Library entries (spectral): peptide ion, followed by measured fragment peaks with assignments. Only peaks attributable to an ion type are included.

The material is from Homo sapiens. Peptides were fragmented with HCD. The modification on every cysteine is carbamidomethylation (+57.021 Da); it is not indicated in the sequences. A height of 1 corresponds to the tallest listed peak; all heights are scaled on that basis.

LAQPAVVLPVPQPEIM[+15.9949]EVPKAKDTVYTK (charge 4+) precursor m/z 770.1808
211.145(0.043) [internal LP];
226.119(0.414) [internal QP];
248.160(0.036) [y2];
268.166(0.130) [internal PAV];
310.212(0.026) [internal VLP];
313.188(0.102) [b3];
367.235(0.161) [internal PAVV];
411.225(0.057) [y3];
422.241(0.034) [internal PVPQ];
480.319(0.172) [internal PAVVL];
575.829(0.036) [y10 2+];
577.373(0.028) [internal PAVVLP];
580.345(0.128) [b6];
611.342(0.058) [y5];
616.267(0.034) [internal PEIM[+15.9949]E];
622.326(0.078) [y16 3+];
679.415(0.287) [b7];
697.367(0.266) [y18 3+];
715.334(0.062) [internal PEIM[+15.9949]EV];
726.372(0.027) [y6];
792.499(0.305) [b8];
819.943(0.051) [y14 2+];
900.991(0.211) [y16-CH4SO 2+];
923.984(0.028) [y16-H2O 2+];
924.487(0.045) [y16-NH3 2+];
932.991(1.000) [y16 2+];
988.020(0.026) [y17-H2O 2+];
988.622(0.058) [b10];
1013.551(0.130) [y18-CH4SO 2+];
1045.549(0.655) [y18 2+];
1143.609(0.207) [y20 2+];
1150.655(0.204) [y10];
1200.156(0.048) [y21 2+]
Probability: 99%

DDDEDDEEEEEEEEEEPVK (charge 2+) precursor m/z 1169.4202
147.113(0.160) [y1];
231.060(0.248) [b2];
245.076(0.229) [internal DE];
343.235(0.847) [y3];
346.087(0.440) [b3];
360.106(0.331) [internal DDE];
475.130(0.858) [b4];
590.156(0.448) [b5];
834.230(0.422) [b7];
859.403(0.513) [y7];
963.273(0.357) [b8];
988.454(0.309) [y8];
1099.475(0.517) [y9-H2O];
1117.493(1.000) [y9];
1246.539(0.899) [y10];
1375.586(0.875) [y11];
1504.632(0.830) [y12]
Probability: 99%